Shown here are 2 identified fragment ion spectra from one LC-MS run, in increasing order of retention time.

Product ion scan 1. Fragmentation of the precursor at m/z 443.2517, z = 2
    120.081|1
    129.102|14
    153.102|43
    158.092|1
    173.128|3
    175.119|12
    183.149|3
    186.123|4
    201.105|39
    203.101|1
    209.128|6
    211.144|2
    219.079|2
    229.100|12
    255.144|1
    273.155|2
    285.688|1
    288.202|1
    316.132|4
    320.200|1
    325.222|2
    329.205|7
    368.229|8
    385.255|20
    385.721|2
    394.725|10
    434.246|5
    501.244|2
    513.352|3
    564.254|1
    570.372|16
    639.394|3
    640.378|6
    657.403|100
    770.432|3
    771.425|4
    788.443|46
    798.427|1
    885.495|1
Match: PMSGKPLR 0.99
Modifications: none | Elemental formula: C38H68N12O10S | Precursor mass error: -1.5 ppm | Bonds covered: 7 of 7 | Species: Homo sapiens | Observed mass: 884.489 Da
Peaks accounted for:
y6	657.403
y7	788.443
a2	201.105
y3	385.255
y5	570.372
b2	229.100
y1	175.119
y7^2+	394.725
y3-NH3	368.229
y6^2+	329.205
y6-NH3	640.378
prec-H2O^2+	434.246
y7-NH3	771.425
internal-GK	186.123
b3	316.132
y7-H2O	770.432
y4	513.352
internal-PL-CO	183.149
y6-H2O	639.394
internal-SGK	273.155
internal-PL	211.144
y7-H2O^2+	385.721
b5	501.244
internal-MS	219.079
internal-SGK-H2O	255.144
y6-H2O^2+	320.200
y5^2+	285.688
prec	885.495
y1-NH3	158.092
y2	288.202

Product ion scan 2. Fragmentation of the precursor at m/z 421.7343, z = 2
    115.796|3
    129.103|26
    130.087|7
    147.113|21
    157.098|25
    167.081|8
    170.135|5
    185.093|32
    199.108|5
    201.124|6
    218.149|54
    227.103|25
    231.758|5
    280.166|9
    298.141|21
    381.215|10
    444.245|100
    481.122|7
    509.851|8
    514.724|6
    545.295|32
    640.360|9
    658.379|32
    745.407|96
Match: PSLTPEAK 0.99
Modifications: none | Elemental formula: C37H63N9O13 | Precursor mass error: -0.6 ppm | Bonds covered: 6 of 7 | Species: Homo sapiens | Observed mass: 841.454 Da
Peaks accounted for:
y4	444.245
y7	745.407
y2	218.149
y6	658.379
y5	545.295
b2	185.093
y1-H2O	129.103
internal-PE	227.103
a2	157.098
internal-PEA	298.141
y1	147.113
b4-H2O	381.215
b3-H2O	280.166
b2-H2O	167.081
y1-NH3	130.087
y2-NH3	201.124
internal-TP	199.108

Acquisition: Sample species: Homo sapiens. Fragmentation was carried out by HCD.